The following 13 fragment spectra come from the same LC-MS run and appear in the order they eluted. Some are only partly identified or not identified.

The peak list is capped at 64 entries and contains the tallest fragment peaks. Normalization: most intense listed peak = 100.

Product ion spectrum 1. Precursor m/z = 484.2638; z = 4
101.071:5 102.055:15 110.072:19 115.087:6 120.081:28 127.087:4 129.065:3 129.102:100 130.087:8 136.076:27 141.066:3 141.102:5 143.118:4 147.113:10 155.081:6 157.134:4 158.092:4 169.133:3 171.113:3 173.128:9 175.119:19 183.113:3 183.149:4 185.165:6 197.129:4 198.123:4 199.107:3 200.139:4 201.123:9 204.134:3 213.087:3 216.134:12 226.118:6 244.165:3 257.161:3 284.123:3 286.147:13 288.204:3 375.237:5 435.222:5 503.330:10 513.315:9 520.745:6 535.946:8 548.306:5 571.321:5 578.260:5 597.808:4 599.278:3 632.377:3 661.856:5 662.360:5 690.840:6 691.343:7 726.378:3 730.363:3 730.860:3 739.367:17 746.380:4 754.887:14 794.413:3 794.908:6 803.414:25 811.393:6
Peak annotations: 129.102 -> y1-18; 136.076 -> imm Y; 803.414 -> y13^2+; 102.055 -> imm E; 754.887 -> y12^2+; 147.113 -> y1; 503.330 -> y4; 201.123 -> b2; 173.128 -> a2; 130.087 -> y1-17; 535.946 -> y13^3+; 794.908 -> y13-17^2+; 662.360 -> y10^2+ M+1; 578.260 -> int REEY; 661.856 -> y10^2+; 200.139 -> y3-17^2+; 746.380 -> y12-17^2+; 284.123 -> int PGE; 183.113 -> b2-18; 726.378 -> y11^2+; 632.377 -> y5; 794.413 -> y13-18^2+
Interpretation: LSKPGELREEYESLRK
Certainty: 99%
Backbone bonds with an ion: 8 of 15
From protein: E3 ubiquitin-protein ligase RNF169 (RNF169, Q8NCN4)

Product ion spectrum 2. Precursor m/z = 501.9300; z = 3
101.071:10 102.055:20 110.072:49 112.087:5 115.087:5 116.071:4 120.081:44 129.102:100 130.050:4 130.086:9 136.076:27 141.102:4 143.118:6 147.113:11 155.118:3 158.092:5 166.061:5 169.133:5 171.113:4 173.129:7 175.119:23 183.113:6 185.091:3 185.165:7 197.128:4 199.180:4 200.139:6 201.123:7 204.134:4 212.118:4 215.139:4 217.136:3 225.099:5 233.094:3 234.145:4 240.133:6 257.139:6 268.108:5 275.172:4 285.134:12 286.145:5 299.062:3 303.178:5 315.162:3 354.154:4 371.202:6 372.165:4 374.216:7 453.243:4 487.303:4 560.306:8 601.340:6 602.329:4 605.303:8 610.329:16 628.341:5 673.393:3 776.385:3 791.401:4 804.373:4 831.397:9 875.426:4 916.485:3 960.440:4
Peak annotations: 110.072 -> imm H; 120.081 -> imm F; 175.119 -> y1; 102.055 -> imm E; 610.329 -> y10^2+; 285.134 -> b2; 101.071 -> imm Q; 374.216 -> y3; 601.340 -> y5; 257.139 -> a2; 303.178 -> y2; 158.092 -> y1-17; 112.087 -> imm R-17; 286.145 -> b4-17^2+; 487.303 -> y4; 804.373 -> b6; 916.485 -> y8; 776.385 -> a6
Interpretation: FHFRSEVNLAQR
Certainty: 99%
Backbone bonds with an ion: 8 of 11
From protein: Nuclear cap-binding protein subunit 3 (NCBP3, Q53F19)

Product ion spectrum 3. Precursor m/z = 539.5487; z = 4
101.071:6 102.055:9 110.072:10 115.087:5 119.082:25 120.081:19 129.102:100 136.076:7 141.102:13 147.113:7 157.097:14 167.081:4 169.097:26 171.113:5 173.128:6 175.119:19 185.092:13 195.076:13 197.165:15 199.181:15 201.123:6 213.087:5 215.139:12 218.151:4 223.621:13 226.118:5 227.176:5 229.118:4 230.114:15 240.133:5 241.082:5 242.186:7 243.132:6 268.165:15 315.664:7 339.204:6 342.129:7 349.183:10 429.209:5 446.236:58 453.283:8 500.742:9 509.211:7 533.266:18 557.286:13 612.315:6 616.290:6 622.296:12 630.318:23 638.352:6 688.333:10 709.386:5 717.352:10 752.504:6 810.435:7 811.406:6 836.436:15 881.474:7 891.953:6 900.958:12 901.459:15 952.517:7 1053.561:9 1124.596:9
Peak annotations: 446.236 -> y4; 630.318 -> y6; 175.119 -> y1; 533.266 -> y5; 836.436 -> y15^2+; 901.459 -> y16^2+ M+1; 223.621 -> y4^2+; 900.958 -> y16^2+; 349.183 -> y3; 717.352 -> y7; 102.055 -> imm E; 315.664 -> y6^2+; 242.186 -> b2; 891.953 -> y16-18^2+; 612.315 -> y6-18; 429.209 -> y4-17
Interpretation: KLLEGEEERLKLSPSPSSR
Certainty: 99%
Backbone bonds with an ion: 9 of 18

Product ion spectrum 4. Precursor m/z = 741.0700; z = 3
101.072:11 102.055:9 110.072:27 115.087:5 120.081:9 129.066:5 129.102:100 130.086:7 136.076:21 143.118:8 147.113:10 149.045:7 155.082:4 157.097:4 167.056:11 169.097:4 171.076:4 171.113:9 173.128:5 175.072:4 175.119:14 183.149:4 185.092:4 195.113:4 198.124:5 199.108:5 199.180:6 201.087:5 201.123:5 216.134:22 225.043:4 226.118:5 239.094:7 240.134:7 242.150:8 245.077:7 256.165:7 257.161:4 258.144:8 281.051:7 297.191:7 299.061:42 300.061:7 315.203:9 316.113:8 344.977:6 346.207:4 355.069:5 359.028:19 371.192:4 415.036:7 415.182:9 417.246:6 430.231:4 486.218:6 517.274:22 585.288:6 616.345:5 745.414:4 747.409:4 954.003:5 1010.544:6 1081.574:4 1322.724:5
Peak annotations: 129.102 -> y1-18; 110.072 -> imm H; 216.134 -> b2; 101.072 -> imm Q; 147.113 -> y1; 315.203 -> b3; 102.055 -> imm E; 415.182 -> int VDEA; 316.113 -> int DEA; 258.144 -> y2-17; 242.150 -> int AVA; 297.191 -> b3-18; 130.086 -> y1-17; 417.246 -> y4; 1010.544 -> y9; 198.124 -> b2-18; 199.108 -> b2-17; 954.003 -> y18^2+; 1322.724 -> y12; 1081.574 -> y10; 257.161 -> y2-18; 745.414 -> y7; 371.192 -> int EAVA; 430.231 -> b4; 346.207 -> y3
Interpretation: SKVDEAVAVLQAHQAKEAAQK
Certainty: 99%
Backbone bonds with an ion: 10 of 20
From protein: Polyadenylate-binding protein 1 (PABPC1, P11940)

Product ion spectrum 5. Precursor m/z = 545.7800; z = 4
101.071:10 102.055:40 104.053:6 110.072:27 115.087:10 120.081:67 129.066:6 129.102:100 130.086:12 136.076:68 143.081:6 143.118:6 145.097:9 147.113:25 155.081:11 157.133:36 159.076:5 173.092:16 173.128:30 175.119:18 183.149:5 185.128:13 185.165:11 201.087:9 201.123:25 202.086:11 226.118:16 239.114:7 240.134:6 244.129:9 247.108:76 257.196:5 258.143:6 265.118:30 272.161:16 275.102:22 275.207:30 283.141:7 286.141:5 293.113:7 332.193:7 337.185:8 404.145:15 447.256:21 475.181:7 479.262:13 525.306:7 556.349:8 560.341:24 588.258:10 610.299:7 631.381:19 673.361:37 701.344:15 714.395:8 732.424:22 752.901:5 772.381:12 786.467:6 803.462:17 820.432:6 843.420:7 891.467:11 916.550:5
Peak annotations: 129.102 -> y1-18; 136.076 -> imm Y; 102.055 -> a1; 275.207 -> y2; 265.118 -> a2; 147.113 -> y1; 560.341 -> y5; 275.102 -> b2-18; 732.424 -> y7; 447.256 -> y4; 631.381 -> y6; 803.462 -> y8; 226.118 -> int ATA-18; 272.161 -> y5-17^2+; 404.145 -> b3-18; 130.086 -> y1-17; 588.258 -> b11-18^2+; 244.129 -> int ATA; 293.113 -> b2; 475.181 -> b4-18; 257.196 -> y2-18; 286.141 -> int LGD; 916.550 -> y9
Interpretation: EYEAALN(+0.98)SKDAALATALGDKK
Certainty: 85%
Also possible: none of these (15%)
Backbone bonds with an ion: 9 of 20
From protein: Lamin-B1 (LMNB1, P20700)

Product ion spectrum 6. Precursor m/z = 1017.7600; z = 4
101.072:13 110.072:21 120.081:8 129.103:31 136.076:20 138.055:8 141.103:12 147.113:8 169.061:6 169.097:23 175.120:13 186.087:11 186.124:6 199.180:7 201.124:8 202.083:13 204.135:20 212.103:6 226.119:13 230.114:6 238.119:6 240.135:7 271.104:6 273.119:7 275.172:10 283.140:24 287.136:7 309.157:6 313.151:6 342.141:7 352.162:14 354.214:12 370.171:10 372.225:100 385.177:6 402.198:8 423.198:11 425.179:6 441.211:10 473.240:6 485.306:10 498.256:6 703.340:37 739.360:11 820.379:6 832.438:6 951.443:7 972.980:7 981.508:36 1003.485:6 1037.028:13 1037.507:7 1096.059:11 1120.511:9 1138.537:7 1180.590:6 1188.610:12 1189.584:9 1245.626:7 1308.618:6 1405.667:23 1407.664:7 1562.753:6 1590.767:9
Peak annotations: 372.225 -> y4; 981.508 -> y18^2+; 129.103 -> y1-18; 283.140 -> int PAN; 110.072 -> imm H; 136.076 -> imm Y; 204.135 -> y2; 226.119 -> int PAG; 1037.028 -> y19-17^2+; 101.072 -> imm Q; 354.214 -> y4-18; 1188.610 -> y22^2+; 1096.059 -> y20^2+; 441.211 -> int PANSA; 275.172 -> y3; 485.306 -> y5; 370.171 -> int PANS; 147.113 -> y1; 402.198 -> b4; 201.124 -> b2; 240.135 -> int APA; 273.119 -> int NSA; 1138.537 -> b12; 287.136 -> int GQT; 385.177 -> b4-17; 313.151 -> int QPS; 473.240 -> b5; 186.124 -> y2-18
Interpretation: ISNSATYSGSVAPANSALGQTQPSDQDTLVQRAEHIPAGK selected as M+1
Certainty: 90%
Backbone bonds with an ion: 12 of 39
From protein: PDZ and LIM domain protein 5 (PDLIM5, Q96HC4)

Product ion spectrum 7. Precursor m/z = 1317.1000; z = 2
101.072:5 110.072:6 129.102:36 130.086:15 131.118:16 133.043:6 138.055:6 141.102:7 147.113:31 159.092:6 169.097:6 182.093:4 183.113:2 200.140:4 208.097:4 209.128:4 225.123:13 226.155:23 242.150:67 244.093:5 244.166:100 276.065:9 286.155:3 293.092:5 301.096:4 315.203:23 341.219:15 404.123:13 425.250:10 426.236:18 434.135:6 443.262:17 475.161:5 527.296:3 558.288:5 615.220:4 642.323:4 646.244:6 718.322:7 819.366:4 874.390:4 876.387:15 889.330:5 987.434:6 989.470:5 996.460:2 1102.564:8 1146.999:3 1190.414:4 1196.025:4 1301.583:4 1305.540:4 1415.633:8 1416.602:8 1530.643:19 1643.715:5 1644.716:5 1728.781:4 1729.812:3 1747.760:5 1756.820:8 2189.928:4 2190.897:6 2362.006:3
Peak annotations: 244.166 -> y2; 242.150 -> b2; 129.102 -> y1-18; 147.113 -> y1; 226.155 -> y2-18; 315.203 -> y3; 1530.643 -> b13; 426.236 -> y4-17; 443.262 -> y4; 341.219 -> b3; 876.387 -> y8; 130.086 -> y1-17; 404.123 -> int C(+57.02)DQ; 225.123 -> b2-17; 425.250 -> y4-18; 276.065 -> int C(+57.02)D; 1756.820 -> b15; 1102.564 -> y10; 1415.633 -> b12; 141.102 -> int AP-28; 718.322 -> y6; 133.043 -> imm C(cam); 169.097 -> int AP; 987.434 -> y18-17^2+; 159.092 -> imm W; 434.135 -> int GTC(+57.02)D; 244.093 -> int DQ; 558.288 -> y5; 1644.716 -> b14 M+1; 989.470 -> y9; 475.161 -> int C(+57.02)DQA; 1643.715 -> b14; 101.072 -> imm Q; 2189.928 -> b19; 874.390 -> y16^2+; 819.366 -> y7; 642.323 -> b5; 1196.025 -> y21^2+; 527.296 -> b4; 286.155 -> int VW
Interpretation: LQVWDQDSGRDDDLLGTC(+57.02)DQAPK selected as M+1
Certainty: 90%
Backbone bonds with an ion: 16 of 22
From protein: Perforin-1 (PRF1, P14222)

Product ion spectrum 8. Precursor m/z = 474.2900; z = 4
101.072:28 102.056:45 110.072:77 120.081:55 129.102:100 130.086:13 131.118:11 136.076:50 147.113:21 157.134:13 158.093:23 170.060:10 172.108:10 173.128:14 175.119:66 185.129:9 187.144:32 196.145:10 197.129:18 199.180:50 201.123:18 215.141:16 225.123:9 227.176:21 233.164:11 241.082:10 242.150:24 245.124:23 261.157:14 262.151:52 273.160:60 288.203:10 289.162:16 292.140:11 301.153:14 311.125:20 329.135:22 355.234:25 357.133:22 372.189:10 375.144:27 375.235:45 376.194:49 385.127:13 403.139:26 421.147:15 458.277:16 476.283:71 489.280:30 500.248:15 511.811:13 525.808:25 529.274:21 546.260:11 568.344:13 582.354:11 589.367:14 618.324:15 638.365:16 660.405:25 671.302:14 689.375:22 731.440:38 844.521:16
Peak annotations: 110.072 -> imm H; 476.283 -> y4; 175.119 -> y1; 262.151 -> y2; 199.180 -> a2; 136.076 -> imm Y; 375.235 -> y3; 731.440 -> y7; 101.072 -> imm Q; 355.234 -> b3; 525.808 -> b9^2+; 660.405 -> y6; 158.093 -> y1-17; 245.124 -> y2-17; 227.176 -> b2; 458.277 -> y4-18; 844.521 -> y8; 589.367 -> y5; 582.354 -> b10^2+; 292.140 -> int PGH
Interpretation: LLQLKYPGHLAAITLSR
Certainty: 90%
Backbone bonds with an ion: 10 of 16
From protein: Actin-related protein 5 (ACTR5, Q9H9F9)

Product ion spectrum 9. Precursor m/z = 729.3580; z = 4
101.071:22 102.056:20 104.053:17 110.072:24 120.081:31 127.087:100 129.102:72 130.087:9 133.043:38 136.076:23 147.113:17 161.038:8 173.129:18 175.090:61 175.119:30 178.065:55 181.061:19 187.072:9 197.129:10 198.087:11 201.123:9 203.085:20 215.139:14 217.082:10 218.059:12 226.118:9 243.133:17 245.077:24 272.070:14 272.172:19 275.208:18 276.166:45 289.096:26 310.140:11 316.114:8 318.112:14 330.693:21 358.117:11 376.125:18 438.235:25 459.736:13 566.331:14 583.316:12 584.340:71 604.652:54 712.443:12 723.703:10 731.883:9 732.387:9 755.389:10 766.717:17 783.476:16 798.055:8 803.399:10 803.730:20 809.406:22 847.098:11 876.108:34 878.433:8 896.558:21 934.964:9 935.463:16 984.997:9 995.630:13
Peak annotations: 604.652 -> y14^3+; 276.166 -> y2; 133.043 -> a1; 876.108 -> y21^3+; 120.081 -> imm F; 175.119 -> y1; 289.096 -> b2; 101.071 -> imm Q; 809.406 -> y19^3+; 330.693 -> y5^2+; 102.056 -> imm E; 376.125 -> b3; 766.717 -> y18^3+; 272.070 -> b2-17; 459.736 -> y7^2+; 847.098 -> y20^3+; 358.117 -> b3-18; 723.703 -> y17^3+
Interpretation: C(+57.02)QSLQEELDFRKSVFEEEVRETR
Certainty: 90%
Backbone bonds with an ion: 10 of 22
From protein: Lamin-B2 (LMNB2, Q03252)

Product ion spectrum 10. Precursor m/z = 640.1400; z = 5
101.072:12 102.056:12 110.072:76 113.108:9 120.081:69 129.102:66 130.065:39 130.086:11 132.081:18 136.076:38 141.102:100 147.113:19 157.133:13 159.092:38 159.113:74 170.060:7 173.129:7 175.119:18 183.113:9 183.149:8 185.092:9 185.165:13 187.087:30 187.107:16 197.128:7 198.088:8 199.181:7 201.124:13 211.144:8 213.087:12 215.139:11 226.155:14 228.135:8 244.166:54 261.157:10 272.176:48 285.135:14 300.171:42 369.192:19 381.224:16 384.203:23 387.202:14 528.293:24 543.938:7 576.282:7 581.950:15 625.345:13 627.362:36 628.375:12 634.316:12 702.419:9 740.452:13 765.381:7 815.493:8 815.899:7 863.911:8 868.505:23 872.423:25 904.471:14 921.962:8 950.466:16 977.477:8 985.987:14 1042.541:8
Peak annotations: 110.072 -> imm H; 120.081 -> imm F; 129.102 -> y1-18; 244.166 -> y2; 272.176 -> a2; 300.171 -> b2; 159.092 -> imm W; 627.362 -> y5; 528.293 -> y4; 384.203 -> int VFH; 868.505 -> y8; 369.192 -> b3-18; 147.113 -> y1; 381.224 -> y3; 226.155 -> y2-18; 387.202 -> b3; 740.452 -> y6; 130.086 -> y1-17; 228.135 -> int VGA
Interpretation: LWSVPDC(+57.02)NLLHTLRGHNTNVGAIVFHPK selected as M+1
Certainty: 90%
Backbone bonds with an ion: 9 of 27
From protein: U4/U6 small nuclear ribonucleoprotein Prp4 (PRPF4, O43172)

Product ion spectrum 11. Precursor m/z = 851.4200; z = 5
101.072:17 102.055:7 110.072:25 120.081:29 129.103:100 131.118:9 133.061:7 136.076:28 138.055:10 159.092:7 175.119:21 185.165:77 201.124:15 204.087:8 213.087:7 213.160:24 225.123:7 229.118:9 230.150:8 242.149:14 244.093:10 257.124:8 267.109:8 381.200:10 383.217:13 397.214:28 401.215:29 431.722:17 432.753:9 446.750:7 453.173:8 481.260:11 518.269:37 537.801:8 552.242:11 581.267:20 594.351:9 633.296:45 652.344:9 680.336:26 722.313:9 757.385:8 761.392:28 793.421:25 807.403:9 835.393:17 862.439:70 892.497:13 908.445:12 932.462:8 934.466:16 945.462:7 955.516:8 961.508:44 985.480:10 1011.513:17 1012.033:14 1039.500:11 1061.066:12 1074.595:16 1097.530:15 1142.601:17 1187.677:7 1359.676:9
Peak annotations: 185.165 -> a2; 862.439 -> y7; 633.296 -> y5; 961.508 -> y8; 518.269 -> y4; 120.081 -> imm F; 397.214 -> b7^2+; 136.076 -> imm Y; 761.392 -> y6; 110.072 -> imm H; 793.421 -> b7; 213.160 -> b2; 175.119 -> y1; 1142.601 -> y19^2+; 431.722 -> y7^2+; 101.072 -> imm Q; 1074.595 -> y9; 201.124 -> int VT; 892.497 -> b8; 1061.066 -> y18^2+; 481.260 -> y8^2+; 244.093 -> int DQ; 381.200 -> y6^2+; 229.118 -> int ID; 1359.676 -> y23^2+; 537.801 -> y9^2+; 230.150 -> int TK; 453.173 -> int ADEH; 267.109 -> int EH; 1187.677 -> y10; 446.750 -> b8^2+; 102.055 -> imm E
Interpretation: IVKADEHVIDQGDDGDN(+0.98)FYVIERGTYDILVTKDNQTR
Certainty: 75%
Also possible: IVKADEHVIDQ(+0.98)GDDGDNFYVIERGTYDILVTKDNQTR (5%); IVKADEHVIDQGDDGDNFYVIERGTYDILVTKDNQTR selected as M+1 (5%)
From protein: cAMP-dependent protein kinase type II-alpha regulatory subunit (PRKAR2A, P13861)

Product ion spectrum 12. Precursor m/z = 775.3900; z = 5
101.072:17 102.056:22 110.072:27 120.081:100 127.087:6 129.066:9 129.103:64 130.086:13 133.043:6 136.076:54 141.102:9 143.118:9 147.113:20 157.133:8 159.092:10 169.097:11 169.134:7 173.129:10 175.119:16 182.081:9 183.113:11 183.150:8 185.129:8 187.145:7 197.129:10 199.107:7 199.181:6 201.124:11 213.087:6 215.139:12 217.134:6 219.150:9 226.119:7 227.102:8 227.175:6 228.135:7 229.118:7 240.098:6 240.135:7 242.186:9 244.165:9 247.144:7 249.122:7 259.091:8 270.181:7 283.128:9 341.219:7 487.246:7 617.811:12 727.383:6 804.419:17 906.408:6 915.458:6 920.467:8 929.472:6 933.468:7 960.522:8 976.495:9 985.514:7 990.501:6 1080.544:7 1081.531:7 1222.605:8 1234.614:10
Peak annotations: 120.081 -> imm F; 129.103 -> y1-18; 136.076 -> imm Y; 102.056 -> a1; 147.113 -> y1; 101.072 -> imm Q; 804.419 -> y8; 130.086 -> y1-17; 976.495 -> b17-18^2+; 920.467 -> b16-17^2+; 1222.605 -> y12; 933.468 -> y9; 985.514 -> b17^2+; 1080.544 -> y10; 915.458 -> y9-18; 240.098 -> b2-18
Interpretation: EQEELKKKEDEKAAAEIYEEFLAAFEGSDGNKVK
Certainty: 60%
Also possible: none of these (40%)

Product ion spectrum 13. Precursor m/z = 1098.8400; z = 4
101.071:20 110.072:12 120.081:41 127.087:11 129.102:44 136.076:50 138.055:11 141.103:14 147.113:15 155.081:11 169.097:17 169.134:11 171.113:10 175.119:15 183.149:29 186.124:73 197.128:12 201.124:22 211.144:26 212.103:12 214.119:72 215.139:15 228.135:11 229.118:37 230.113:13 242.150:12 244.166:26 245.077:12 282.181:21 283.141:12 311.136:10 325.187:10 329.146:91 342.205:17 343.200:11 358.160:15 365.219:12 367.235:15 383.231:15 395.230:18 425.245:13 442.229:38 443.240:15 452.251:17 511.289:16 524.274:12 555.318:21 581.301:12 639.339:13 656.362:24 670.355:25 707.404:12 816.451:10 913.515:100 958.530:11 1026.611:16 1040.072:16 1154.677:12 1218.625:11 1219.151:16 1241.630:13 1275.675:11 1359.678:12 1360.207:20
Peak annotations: 913.515 -> y8; 329.146 -> b3; 186.124 -> a2; 214.119 -> b2; 136.076 -> imm Y; 129.102 -> y1-18; 120.081 -> imm F; 442.229 -> b4; 229.118 -> int DL; 183.149 -> int PL-28; 244.166 -> y2; 211.144 -> int PL; 670.355 -> int PPEKFA; 656.362 -> b6; 201.124 -> int DL-28; 282.181 -> int PLA; 555.318 -> b5; 101.071 -> imm Q; 169.097 -> int AP; 342.205 -> int DLL; 452.251 -> int PPEK; 1026.611 -> y9; 511.289 -> int PLATQ; 1040.072 -> y18^2+; 358.160 -> int IDE; 215.139 -> int LT; 147.113 -> y1; 383.231 -> int TPLA; 141.103 -> int AP-28; 230.113 -> int TQ; 639.339 -> b6-17; 197.128 -> int LT-18; 245.077 -> int DE; 242.150 -> int QL; 212.103 -> int TQ-18; 1154.677 -> y10; 1218.625 -> y21^2+; 958.530 -> y17^2+; 343.200 -> int TQL; 171.113 -> int GL; 816.451 -> y7; 311.136 -> b3-18; 325.187 -> int TQL-18
Interpretation: NVDLLTPLATQLTYEGLIDEIYGIQNSYVKLPPEKFAPK selected as M+1
Certainty: 75%
Also possible: NVDLLTPLATQ(+0.98)LTYEGLIDEIYGIQNSYVKLPPEKFAPK (10%); none of these (15%)
From protein: Vacuolar protein sorting-associated protein 33A (VPS33A, Q96AX1)

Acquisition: In terms of species, the sample is from Homo sapiens. Recorded for this sample: material: peripheral blood mononuclear cells; treatment: inflammatory stimulation; extract: nuclear proteins; method: Q Exactive LC-MS/MS. Peptides were produced with trypsin as the protease. Acquired with HCD fragmentation.